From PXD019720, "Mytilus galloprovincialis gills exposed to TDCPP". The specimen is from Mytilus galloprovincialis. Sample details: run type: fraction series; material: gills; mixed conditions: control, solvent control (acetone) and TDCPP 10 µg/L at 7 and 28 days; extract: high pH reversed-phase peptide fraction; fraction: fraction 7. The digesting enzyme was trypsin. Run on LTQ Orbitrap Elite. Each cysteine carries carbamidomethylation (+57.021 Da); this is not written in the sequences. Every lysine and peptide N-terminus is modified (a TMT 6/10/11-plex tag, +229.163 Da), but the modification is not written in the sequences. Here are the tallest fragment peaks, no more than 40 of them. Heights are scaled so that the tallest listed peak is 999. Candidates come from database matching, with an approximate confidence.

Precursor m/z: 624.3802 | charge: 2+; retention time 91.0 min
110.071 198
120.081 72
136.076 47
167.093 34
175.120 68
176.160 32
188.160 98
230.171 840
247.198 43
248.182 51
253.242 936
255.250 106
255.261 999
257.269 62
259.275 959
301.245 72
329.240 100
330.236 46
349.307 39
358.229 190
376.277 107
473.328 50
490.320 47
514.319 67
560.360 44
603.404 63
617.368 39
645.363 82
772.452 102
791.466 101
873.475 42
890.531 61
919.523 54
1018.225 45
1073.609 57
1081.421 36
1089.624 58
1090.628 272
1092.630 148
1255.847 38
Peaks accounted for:
| m/z | ion |
|---|---|
| 376.277 | y(1) +K |
| 490.320 | y(2) +N |
| 603.404 | y(3) +L |
| 791.466 | y(5) +GM |
| 890.531 | y(6) +V |
| 358.229 | b(1) +Q |
| 514.319 | b(3) +VG |
| 645.363 | b(4) +M |
| 330.236 | a(1) |
| 617.368 | a(4) |
| 230.171 | cleaved tag |
Interpretation: QVGMLNK 90%
Modifications: only the fixed ones
Mass error: -1.2 ppm
Matched intensity: 25%
Bonds covered: 6 of 6
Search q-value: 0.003
Order not fixed by the main ion series: none